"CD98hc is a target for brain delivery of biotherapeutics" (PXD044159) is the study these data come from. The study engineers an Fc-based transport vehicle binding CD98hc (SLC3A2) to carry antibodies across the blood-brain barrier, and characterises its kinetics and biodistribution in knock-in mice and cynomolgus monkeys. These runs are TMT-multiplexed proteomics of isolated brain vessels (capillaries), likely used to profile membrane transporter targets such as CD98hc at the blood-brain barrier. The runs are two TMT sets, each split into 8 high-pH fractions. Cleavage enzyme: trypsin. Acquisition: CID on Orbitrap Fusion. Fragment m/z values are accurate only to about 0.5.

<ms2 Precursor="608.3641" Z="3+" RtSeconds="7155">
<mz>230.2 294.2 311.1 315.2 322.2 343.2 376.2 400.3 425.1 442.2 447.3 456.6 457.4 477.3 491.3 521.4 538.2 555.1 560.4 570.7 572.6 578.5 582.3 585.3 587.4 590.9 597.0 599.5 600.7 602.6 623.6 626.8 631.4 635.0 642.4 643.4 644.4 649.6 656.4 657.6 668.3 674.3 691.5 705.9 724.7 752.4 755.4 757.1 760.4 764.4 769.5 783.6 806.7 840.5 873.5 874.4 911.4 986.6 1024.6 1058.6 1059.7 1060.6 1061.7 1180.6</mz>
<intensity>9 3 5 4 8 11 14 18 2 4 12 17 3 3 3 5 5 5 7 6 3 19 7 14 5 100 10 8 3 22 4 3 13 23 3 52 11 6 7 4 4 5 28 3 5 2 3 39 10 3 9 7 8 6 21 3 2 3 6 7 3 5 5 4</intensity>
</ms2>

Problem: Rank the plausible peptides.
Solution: NPVMILNELRPGLK(tmt)
How sure: 99%

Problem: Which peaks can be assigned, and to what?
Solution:
  590.9 b10^2
  643.4 y4
  757.1 y11^2
  691.5 y10^2
  635.0 y9^2
  602.6 precursor-H2O^3
  578.5 y8^2
  400.3 y5^2
  456.6 b8^2
  376.2 y1
  447.3 b8-H2O^2
  644.4 y4+i
  806.7 y12^2
  1024.6 b9
  311.1 b3
  521.4 y7^2
  555.1 b5
  442.2 b4
  668.3 b6
  1180.6 b10
  764.4 b7-H2O
  294.2 b3-NH3
  911.4 b8

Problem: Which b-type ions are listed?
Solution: b3, b4, b5, b6, b8, b9 and b10.

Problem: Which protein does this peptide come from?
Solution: Double-stranded RNA-specific editase 1 (ADARB1, P78563), residues 235 to 248.

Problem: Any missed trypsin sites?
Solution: Zero.